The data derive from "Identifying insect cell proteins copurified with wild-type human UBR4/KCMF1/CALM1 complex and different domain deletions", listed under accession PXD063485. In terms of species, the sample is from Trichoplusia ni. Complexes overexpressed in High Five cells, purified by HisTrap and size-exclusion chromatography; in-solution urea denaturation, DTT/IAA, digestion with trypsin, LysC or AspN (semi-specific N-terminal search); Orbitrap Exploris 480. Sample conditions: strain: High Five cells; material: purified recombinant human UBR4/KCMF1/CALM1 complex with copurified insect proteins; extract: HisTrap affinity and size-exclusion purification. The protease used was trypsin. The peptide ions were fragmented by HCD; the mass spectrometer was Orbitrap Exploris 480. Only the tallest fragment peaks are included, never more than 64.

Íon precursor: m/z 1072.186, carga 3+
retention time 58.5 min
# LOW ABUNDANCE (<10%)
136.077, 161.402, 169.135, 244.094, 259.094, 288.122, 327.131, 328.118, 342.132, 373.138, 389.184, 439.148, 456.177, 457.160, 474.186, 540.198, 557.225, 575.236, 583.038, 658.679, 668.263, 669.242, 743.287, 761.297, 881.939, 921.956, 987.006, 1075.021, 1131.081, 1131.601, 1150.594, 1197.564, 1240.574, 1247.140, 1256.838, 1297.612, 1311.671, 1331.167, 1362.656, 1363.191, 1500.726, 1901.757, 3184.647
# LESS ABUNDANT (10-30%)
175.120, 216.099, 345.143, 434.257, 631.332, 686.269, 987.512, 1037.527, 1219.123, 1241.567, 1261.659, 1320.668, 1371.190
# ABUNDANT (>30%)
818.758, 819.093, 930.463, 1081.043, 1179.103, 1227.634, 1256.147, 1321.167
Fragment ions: y_15 2+ at 930.46; y_22 2+ at 1256.15; y_21 2+ at 1227.63; y_20 2+ at 1179.10; y_18 2+ at 1081.04; y_23 2+ isotope at 1321.17; b_2 at 216.10; y_3 at 434.26; y_1 at 175.12; y_23 2+ at 1320.67; b_3 at 345.14; y_24 2+ at 1371.19; y_17 2+ at 1037.53; y_21-NH3 2+ at 1219.12; y_9 2+ at 631.33; y_16 2+ isotope at 987.51; b_6-H2O at 686.27; y_9 at 1261.66; b_4 at 474.19; b_5 at 575.24; y_22-H2O 2+ at 1247.14; internal NE at 244.09; b_4-NH3 at 457.16; internal NEE at 373.14; y_23-H2O 2+ at 1311.67; b_5-H2O at 557.23; y_15-NH3 2+ at 921.96; b_4-H2O at 456.18; internal TEG at 288.12; y_16 2+ at 987.01; b_7 at 761.30; internal EE at 259.09; y_14 2+ at 881.94; b_3-H2O at 327.13; b_7-H2O at 743.29; b_3-NH3 at 328.12
Best match: TNEETEGPPVSTIPGTVEDWLREQDMKR [0.99]
Mods: none; Chemical formula: C136H216N38O50S; Bond coverage: 15 of 27; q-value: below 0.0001; From protein: Venom dipeptidyl peptidase 4 (LOC113501552, A0A7E5WD01); Position in protein: 699-726; Species: Trichoplusia ni; Observed mass: 3213.536 Da